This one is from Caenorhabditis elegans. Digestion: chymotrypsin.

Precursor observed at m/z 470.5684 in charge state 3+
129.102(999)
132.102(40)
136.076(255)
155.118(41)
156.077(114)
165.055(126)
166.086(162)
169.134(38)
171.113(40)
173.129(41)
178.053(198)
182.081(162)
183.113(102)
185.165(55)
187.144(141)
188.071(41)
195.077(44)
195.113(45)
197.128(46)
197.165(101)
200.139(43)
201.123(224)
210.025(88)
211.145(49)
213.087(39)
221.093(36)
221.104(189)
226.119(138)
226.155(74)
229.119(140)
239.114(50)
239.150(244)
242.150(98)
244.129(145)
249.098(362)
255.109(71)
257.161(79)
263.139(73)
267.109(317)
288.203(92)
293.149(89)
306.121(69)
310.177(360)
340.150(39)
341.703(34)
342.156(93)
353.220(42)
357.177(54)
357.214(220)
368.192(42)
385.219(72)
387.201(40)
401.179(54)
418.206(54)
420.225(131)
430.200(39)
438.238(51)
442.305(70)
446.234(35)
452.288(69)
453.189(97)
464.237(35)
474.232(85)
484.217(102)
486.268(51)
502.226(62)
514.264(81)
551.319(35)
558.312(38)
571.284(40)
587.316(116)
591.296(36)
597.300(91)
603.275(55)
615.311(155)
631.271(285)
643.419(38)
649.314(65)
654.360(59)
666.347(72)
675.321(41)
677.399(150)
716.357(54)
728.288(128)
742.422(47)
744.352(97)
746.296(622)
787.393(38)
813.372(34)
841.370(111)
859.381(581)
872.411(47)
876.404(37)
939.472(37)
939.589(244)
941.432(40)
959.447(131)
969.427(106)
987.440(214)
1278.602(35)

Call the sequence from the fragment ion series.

The precursor appears at m/z 470.5684 with charge 3+; its neutral mass is 1408.683 Da.

y ladder as read from the C-terminus, with water plus a proton (19.018) as the base:
y1 182.081: +163.063 = Y
y2 310.177: +128.096 = K
y3 438.238: +128.061 = Q
y4 551.319: +113.081 = L/I
y5 666.347: +115.028 = D
Whole peptide (MH+) minus the last y ion: 743.34 = a gap of unknown composition

Here is the b series, read from the N-terminus and starting from a proton (1.007):
b2 229.119: +228.112 = a gap that could be D + L/I, or E + V, or M + P
b3 385.219: +156.100 = R
b4 514.264: +129.045 = E
b5 615.311: +101.047 = T
b6 744.352: +129.041 = E
b7 859.381: +115.029 = D

These singly charged ions give only part of the sequence: [gap 228.112]RETEDLQKY. Read L as L or I.

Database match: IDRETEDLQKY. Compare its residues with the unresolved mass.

Gap 228.112 -> ID (228.111)
Whole peptide: calculated 1408.683 Da, measured 1408.683.

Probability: 0.99
Peak annotations:
mz,ion
136.076,immonium Y
182.081,y1
201.123,a2
229.119,b2
293.149,y2-NH3
310.177,y2
357.177,internal-DLQ
368.192,b3-NH3
385.219,b3
387.201,internal-RET
401.179,internal-DRE
420.225,y3-H2O
430.200,b7(2+)
438.238,y3
486.268,a4
502.226,internal-DRET
514.264,b4
551.319,y4
587.316,a5
591.296,y9(2+)
597.300,b5-H2O
615.311,b5
649.314,y5-NH3
666.347,y5
716.357,a6
744.352,b6
841.370,b7-H2O
859.381,b7
1278.602,y10-H2O